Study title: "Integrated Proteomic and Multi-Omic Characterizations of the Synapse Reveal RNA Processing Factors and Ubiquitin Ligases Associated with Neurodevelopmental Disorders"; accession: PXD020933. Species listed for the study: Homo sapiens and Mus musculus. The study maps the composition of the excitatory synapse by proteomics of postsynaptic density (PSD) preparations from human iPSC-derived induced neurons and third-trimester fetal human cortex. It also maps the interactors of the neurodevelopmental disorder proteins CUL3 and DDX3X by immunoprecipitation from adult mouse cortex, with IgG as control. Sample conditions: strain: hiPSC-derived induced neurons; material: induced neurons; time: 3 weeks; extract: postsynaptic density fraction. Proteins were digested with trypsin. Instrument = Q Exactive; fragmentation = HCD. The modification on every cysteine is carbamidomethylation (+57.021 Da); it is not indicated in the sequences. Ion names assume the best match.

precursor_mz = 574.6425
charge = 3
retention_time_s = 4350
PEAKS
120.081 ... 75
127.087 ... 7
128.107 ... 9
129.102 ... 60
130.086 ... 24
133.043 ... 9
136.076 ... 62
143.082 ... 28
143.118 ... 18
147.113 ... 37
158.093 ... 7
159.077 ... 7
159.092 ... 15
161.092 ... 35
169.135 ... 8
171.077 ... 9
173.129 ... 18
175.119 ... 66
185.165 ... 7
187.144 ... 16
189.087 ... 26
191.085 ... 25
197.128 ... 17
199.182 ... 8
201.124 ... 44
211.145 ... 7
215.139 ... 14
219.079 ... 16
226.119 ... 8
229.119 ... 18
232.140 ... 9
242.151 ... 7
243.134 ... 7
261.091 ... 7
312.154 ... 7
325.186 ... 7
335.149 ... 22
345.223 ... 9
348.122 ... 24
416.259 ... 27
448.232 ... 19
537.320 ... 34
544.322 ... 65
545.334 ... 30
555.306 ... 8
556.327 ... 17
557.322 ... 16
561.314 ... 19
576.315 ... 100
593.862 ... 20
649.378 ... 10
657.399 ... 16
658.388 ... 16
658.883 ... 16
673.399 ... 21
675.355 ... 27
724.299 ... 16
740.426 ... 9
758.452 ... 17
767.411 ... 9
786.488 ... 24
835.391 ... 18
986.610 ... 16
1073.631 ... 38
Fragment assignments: 158.093: y1-NH3; 161.092: a2; 171.077: b2-H2O; 175.119: y1; 189.087: b2; 348.122: int SME; 537.320: y9^2; 593.862: y10^2; 649.378: y11-H2O^2; 658.388: y11^2; 673.399: y5; 786.488: y6; 1073.631: y9
Shortlist:
- TSSMEISSILQELKR: high, 99%
Mods: none; Elemental formula: C72H128N20O26S; Matched intensity: 23%; Cleavages seen: 7 of 14; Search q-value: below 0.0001; Observed mass: 1720.906 Da
Apparently also in the isolation window: SMDKDFVAATIQAIGR, 3+, precursor 574.97. Ions: 219.079: b2; 232.140: y2; 345.223: y3; 416.259: y4; 544.322: y5; 724.299: b6; 758.452: y7